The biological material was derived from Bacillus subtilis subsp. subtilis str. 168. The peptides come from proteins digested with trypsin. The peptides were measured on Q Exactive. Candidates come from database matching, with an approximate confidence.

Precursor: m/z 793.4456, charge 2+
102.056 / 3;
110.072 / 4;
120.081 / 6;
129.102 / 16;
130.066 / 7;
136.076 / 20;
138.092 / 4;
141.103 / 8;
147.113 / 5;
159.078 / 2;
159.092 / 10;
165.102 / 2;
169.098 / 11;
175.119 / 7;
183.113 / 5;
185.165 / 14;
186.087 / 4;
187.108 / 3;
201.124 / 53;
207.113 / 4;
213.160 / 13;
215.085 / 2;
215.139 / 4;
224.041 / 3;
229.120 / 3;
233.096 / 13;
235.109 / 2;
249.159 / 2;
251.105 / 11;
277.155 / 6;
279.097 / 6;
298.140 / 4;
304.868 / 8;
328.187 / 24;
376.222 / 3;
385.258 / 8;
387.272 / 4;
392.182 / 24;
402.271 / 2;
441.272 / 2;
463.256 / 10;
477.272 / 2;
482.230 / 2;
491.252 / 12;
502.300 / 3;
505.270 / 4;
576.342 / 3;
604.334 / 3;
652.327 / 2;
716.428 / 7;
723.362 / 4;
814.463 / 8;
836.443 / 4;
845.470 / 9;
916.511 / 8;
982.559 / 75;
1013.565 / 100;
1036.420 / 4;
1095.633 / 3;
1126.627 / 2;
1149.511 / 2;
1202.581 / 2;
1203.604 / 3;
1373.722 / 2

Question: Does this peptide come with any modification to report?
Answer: Negative.

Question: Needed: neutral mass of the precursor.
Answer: First m/z − 1.00728, then × 2: 1584.877 Da.

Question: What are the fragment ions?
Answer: 129.102 [y1-H2O] | 136.076 [Y immonium] | 147.113 [y1] | 185.165 [a2] | 213.160 [b2] | 328.187 [b3] | 392.182 [LDY internal] | 402.271 [y4] | 463.256 [a4] | 491.252 [b4] | 576.342 [a5] | 604.334 [b5] | 814.463 [y8] | 982.559 [y10] | 1095.633 [y11] | 1373.722 [y13]

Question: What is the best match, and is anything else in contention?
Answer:
  VLDYLPAPTDVAAIK	99%

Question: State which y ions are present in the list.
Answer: y1, y4, y8, y10, y11 and y13.